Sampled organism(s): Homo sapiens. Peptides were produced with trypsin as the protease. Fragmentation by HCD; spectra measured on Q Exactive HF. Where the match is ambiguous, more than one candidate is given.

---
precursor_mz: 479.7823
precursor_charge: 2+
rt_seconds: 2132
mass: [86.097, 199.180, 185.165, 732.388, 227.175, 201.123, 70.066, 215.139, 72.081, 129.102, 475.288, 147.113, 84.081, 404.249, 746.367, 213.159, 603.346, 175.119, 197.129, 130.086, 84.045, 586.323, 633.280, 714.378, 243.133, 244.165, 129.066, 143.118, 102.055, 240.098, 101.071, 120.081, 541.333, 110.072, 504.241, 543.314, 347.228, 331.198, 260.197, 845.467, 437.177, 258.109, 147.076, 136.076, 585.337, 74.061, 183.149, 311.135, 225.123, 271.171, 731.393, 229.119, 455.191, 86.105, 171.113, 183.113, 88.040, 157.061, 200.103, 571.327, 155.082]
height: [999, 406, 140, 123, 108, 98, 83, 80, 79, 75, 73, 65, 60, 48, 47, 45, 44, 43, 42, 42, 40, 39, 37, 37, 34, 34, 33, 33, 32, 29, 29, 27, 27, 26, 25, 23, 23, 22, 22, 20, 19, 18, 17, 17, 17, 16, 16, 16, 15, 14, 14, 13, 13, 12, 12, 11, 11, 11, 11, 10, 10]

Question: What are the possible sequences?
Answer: LLEQAGSLK - high, 99%

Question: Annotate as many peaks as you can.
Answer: 84.05 (imm E-H2O), 84.08 (imm K-NH3), 86.10 (imm L/I), 101.07 (imm Q), 102.06 (imm E), 129.07 (int. AG), 129.10 (y1-H2O), 130.09 (y1-NH3), 147.11 (y1), 183.11 (int. SL-H2O), 199.18 (a2), 200.10 (int. QA), 201.12 (int. SL), 215.14 (int. LE-CO), 225.12 (int. LE-H2O), 227.18 (b2), 240.10 (int. EQ-H2O), 243.13 (int. LE), 258.11 (int. EQ), 260.20 (y2), 347.23 (y3), 404.25 (y4), 475.29 (y5), 585.34 (y6-H2O), 586.32 (y6-NH3), 603.35 (y6), 714.38 (y7-H2O), 732.39 (y7), 845.47 (y8)

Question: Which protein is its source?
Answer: Lambda-crystallin homolog (CRYL1, Q9Y2S2), residues 55 to 63.

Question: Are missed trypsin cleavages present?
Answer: No missed cleavages.

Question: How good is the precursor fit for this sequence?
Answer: The computed m/z is 479.7820; the error is therefore +0.6 ppm.